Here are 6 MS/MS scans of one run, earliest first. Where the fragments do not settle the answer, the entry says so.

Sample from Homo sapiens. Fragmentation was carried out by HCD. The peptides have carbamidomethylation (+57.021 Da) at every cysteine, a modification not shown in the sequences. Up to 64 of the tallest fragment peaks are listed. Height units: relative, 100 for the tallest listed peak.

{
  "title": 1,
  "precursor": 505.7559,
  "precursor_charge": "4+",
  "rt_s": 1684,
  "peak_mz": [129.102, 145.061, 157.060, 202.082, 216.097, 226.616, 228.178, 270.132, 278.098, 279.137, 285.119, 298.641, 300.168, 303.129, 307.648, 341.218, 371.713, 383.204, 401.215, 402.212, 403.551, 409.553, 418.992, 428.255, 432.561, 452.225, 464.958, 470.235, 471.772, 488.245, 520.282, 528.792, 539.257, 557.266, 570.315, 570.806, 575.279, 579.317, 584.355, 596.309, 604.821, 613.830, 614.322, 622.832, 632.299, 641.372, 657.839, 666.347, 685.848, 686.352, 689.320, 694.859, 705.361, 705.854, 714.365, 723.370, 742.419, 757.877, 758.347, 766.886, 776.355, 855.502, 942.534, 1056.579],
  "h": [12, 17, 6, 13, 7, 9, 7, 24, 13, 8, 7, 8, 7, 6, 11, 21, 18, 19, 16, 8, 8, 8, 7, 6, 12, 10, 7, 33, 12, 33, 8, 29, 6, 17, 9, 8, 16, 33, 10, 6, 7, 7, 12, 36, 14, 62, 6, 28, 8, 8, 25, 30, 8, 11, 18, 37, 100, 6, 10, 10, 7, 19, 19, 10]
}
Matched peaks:
- y3, 341.218
- y5, 584.355
- y6, 641.372
- y7, 742.419
- y7(2+), 371.713
- y8, 855.502
- y8(2+), 428.255
- y9, 942.534
- y9(2+), 471.772
- y10, 1056.579
- y10(2+), 528.792
- y11(2+), 579.317
- y12(2+), 622.832
- y13(2+), 666.347
- y14(2+), 694.859
- y15(2+), 723.370
- y16(2+), 766.886
- b4, 300.168
- b5, 401.215
- b6, 488.245
- b7, 575.279
- b8, 632.299
- b9, 689.320
- b10, 776.355
- y1-H2O, 129.102
- y10-NH3(2+), 520.282
- y11-H2O(2+), 570.315
- y11-NH3(2+), 570.806
- y12-H2O(2+), 613.830
- y12-NH3(2+), 614.322
- y13-NH3(2+), 657.839
- y14-H2O(2+), 685.848
- y14-NH3(2+), 686.352
- y15-H2O(2+), 714.365
- y16-H2O(2+), 757.877
- b5-H2O, 383.204
- b6-H2O, 470.235
- b7-H2O, 557.266
- b7-H2O(2+), 279.137
- b8-H2O(2+), 307.648
- b10-H2O, 758.347
- SG internal, 145.061
- NS internal, 202.082
- TN internal, 216.097
- STN-H2O internal, 285.119
- STN internal, 303.129
- TGSR internal, 402.212
Sequence: KGGGTSSGGSSTNSLTGSRPPK 0.99
Intensity explained: 84%
Precursor neutral mass: 2018.994 Da

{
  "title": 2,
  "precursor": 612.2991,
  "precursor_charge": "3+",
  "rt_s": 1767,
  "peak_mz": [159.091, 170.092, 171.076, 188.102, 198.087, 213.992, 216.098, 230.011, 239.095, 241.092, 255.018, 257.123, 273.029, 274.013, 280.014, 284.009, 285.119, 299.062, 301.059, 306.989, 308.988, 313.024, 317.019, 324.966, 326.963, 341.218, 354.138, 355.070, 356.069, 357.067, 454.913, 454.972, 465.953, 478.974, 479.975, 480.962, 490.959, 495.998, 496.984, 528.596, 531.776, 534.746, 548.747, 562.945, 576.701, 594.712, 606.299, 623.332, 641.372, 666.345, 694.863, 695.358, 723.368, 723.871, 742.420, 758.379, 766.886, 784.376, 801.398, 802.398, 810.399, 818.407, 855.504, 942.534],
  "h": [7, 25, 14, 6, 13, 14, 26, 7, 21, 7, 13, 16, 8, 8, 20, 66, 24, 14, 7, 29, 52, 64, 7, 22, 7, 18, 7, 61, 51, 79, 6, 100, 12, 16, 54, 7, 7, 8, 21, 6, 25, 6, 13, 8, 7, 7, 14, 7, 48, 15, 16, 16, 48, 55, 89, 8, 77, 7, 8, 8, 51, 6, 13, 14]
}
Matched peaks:
- y3, 341.218
- y6, 641.372
- y7, 742.420
- y8, 855.504
- y9, 942.534
- y13(2+), 666.345
- y14(2+), 694.863
- y15(2+), 723.368
- y16(2+), 766.886
- y17(2+), 810.399
- b3, 216.098
- y16-NH3(2+), 758.379
- y17-H2O(2+), 801.398
- b3-H2O, 198.087
- b4-H2O, 285.119
- a3, 188.102
- prec-H2O(3+), 606.299
- y14(2+) isotope, 695.358
- y15(2+) isotope, 723.871
Sequence: GGTSSGGSSTNSLTGSRPPK 0.99
Intensity explained: 37%
Precursor neutral mass: 1833.875 Da

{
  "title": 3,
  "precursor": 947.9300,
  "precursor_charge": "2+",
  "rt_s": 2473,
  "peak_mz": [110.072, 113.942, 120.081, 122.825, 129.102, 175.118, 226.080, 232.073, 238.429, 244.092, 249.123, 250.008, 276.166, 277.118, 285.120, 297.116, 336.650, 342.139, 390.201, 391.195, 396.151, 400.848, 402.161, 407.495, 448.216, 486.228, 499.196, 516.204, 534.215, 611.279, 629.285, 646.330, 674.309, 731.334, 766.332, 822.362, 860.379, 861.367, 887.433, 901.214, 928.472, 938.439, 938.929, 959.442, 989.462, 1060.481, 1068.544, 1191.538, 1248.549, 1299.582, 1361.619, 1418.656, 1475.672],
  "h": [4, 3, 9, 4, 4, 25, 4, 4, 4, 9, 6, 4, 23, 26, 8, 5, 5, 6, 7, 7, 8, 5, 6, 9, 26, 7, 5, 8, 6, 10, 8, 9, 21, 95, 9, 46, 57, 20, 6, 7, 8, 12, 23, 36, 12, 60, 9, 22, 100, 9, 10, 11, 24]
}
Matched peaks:
- y1, 175.118
- y3, 391.195
- y4, 448.216
- y6, 674.309
- y7, 731.334
- y8, 860.379
- y9, 959.442
- y10, 1060.481
- y11, 1191.538
- y12, 1248.549
- y13, 1361.619
- y14, 1418.656
- y15, 1475.672
- b7, 534.215
- b3-H2O, 244.092
- b5-H2O, 402.161
- b7-H2O, 516.204
- b8-H2O, 629.285
- prec-H2O(2+), 938.929
Sequence: SSSASGGLGMTVEGPEGSER 0.90
Intensity explained: 63%
Precursor neutral mass: 1893.845 Da

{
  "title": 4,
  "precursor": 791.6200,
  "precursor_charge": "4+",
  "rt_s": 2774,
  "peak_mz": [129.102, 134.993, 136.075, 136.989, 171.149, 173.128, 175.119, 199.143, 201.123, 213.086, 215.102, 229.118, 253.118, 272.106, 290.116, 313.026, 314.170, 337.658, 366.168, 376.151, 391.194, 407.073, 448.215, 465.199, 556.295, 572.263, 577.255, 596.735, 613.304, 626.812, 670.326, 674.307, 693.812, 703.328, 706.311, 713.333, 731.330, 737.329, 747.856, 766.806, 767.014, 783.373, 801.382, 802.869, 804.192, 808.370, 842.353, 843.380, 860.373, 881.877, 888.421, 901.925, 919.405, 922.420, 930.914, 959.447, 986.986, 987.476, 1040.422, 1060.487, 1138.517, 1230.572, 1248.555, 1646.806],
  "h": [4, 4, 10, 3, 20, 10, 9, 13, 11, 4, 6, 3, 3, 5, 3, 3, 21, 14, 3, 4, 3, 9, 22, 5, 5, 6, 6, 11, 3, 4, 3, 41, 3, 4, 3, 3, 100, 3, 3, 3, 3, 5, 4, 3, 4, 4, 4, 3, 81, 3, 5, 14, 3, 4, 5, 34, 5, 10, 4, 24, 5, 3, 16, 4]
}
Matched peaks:
- y1, 175.119
- y3, 391.194
- y4, 448.215
- y5, 577.255
- y6, 674.307
- y6(2+), 337.658
- y7, 731.330
- y7(2+), 366.168
- y8, 860.373
- y9, 959.447
- y10, 1060.487
- y12, 1248.555
- b15(2+), 801.382
- b18(2+), 901.925
- y8-H2O, 842.353
- y17-H2O(2+), 808.370
- b11-NH3(2+), 626.812
- b12-NH3(2+), 670.326
- TV-CO internal, 173.128
- TV internal, 201.123
- DL internal, 229.118
- GMT-H2O internal, 272.106
- GMT internal, 290.116
Sequence: SDLTHRRNTSTSSSASGGLGMTVEGPEGSER 0.90
Intensity explained: 65%
Precursor neutral mass: 3162.451 Da

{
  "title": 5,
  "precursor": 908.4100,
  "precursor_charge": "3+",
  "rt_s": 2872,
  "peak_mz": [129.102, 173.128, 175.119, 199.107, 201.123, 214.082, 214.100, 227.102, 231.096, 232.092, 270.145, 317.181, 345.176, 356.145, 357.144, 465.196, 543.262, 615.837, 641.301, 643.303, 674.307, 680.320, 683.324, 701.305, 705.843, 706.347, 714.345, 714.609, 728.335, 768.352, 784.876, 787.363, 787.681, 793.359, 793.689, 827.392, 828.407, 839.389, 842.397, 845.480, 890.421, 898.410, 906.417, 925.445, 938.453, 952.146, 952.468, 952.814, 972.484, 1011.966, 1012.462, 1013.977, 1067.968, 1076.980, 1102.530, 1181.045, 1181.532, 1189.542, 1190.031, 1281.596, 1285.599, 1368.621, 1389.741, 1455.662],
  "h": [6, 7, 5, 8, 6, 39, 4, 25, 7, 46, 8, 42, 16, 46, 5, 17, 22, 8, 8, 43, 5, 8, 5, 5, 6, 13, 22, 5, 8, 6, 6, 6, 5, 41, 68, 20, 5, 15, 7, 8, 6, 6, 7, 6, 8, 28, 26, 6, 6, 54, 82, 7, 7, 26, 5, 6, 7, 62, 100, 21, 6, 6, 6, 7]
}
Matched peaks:
- y1, 175.119
- y5, 543.262
- y6, 680.320
- y7, 827.392
- y11, 1281.596
- y11(2+), 641.301
- y12, 1368.621
- y13, 1455.662
- y13(2+), 728.335
- y14(2+), 784.876
- y15(2+), 842.397
- y16(2+), 906.417
- y18(2+), 1012.462
- y19(2+), 1076.980
- y21(2+), 1190.031
- b3, 232.092
- b4, 345.176
- y19-H2O(2+), 1067.968
- b3-H2O, 214.082
- a4, 317.181
- PEE internal, 356.145
Sequence: SSGLPEEPDQN(+0.98)LSSPEEVFHSGHSR 0.85; SSGLPEEPDQ(+0.98)NLSSPEEVFHSGHSR 0.10
Intensity explained: 47%
Precursor neutral mass: 2722.208 Da

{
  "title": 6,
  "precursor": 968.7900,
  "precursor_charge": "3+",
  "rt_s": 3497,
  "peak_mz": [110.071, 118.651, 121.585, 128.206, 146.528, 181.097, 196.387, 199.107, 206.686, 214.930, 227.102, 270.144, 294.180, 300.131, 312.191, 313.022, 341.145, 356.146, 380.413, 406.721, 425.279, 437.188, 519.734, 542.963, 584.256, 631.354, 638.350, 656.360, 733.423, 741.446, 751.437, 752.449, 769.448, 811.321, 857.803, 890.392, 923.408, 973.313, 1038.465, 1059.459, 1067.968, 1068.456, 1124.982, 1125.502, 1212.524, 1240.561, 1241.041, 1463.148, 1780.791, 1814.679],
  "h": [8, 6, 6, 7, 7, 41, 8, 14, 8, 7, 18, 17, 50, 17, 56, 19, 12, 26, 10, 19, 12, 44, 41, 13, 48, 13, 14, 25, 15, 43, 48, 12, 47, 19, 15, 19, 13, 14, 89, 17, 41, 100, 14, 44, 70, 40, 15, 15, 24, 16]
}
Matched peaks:
- y3, 300.131
- y4, 437.188
- y5, 584.256
- y9, 1038.465
- y9(2+), 519.734
- y10, 1125.502
- y11, 1212.524
- y16, 1780.791
- y19(2+), 1068.456
- y20(2+), 1124.982
- y23(2+), 1240.561
- b2, 199.107
- b3, 312.191
- b4, 425.279
- b7, 656.360
- b8, 769.448
- y8-H2O, 923.408
- y19-H2O(2+), 1059.459
- b2-H2O, 181.097
- b3-H2O, 294.180
- b7-H2O, 638.350
- b8-H2O, 751.437
- a8, 741.446
- PE internal, 227.102
- PDQ internal, 341.145
- PEE internal, 356.146
- Imm-H, 110.071
Sequence: PTILSSGLPEEPDQN(+0.98)LSSPEEVFHSGH 0.35; PTILSSGLPEEPDQ(+0.98)NLSSPEEVFHSGH 0.30; PTILSSGLPEEPDQNLSSPEEVFHSGH at M+1 0.20
Precursor neutral mass: 2903.348 Da